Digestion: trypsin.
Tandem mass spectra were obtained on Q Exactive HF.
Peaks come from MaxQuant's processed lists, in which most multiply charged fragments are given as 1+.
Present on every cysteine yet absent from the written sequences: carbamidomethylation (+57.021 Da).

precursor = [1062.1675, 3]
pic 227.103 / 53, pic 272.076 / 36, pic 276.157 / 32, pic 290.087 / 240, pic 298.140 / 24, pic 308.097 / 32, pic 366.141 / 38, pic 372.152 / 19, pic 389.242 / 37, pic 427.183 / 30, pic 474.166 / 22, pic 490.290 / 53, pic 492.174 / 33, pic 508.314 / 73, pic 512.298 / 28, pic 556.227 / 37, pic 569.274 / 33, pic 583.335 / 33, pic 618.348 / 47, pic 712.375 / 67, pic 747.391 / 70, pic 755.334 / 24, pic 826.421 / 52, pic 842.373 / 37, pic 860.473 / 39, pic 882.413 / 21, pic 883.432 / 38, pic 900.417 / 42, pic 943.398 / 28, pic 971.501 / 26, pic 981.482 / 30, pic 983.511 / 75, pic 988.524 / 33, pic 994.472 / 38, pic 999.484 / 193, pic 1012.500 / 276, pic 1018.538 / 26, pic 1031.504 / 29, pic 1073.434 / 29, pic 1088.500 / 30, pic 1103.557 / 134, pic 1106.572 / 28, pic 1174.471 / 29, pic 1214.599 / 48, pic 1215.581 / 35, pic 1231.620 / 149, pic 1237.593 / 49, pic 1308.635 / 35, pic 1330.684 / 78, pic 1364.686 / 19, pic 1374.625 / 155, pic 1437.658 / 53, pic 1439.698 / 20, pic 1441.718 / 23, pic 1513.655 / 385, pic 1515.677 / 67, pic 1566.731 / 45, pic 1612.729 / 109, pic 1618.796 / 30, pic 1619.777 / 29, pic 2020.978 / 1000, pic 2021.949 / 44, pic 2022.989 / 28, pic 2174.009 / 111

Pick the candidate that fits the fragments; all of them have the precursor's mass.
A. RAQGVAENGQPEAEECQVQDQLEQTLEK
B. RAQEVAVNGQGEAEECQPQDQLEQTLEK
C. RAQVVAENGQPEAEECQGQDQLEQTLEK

The answer is A. Count the b and y ions that match: 21 for A, 10 for B and 9 for C.

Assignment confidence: high
Fragment assignments: 276.157: y2; 389.242: y3; 490.290: y4; 618.348: y5; 747.391: y6; 860.473: y7; 988.524: y8; 1103.557: y9; 1231.620: y10; 1330.684: y11; 1618.796: y13; 2174.009: y18; 512.298: b5; 583.335: b6; 712.375: b7; 826.421: b8; 883.432: b9; 1237.593: b12; 1308.635: b13; 1437.658: b14; 1566.731: b15; 971.501: y8-NH3; 1214.599: y10-NH3; 1441.718: y12-NH3; 994.472: b10-NH3; 298.140: int. PEA; 372.152: int. QDQ; 427.183: int. PEAE; 556.227: int. PEAEE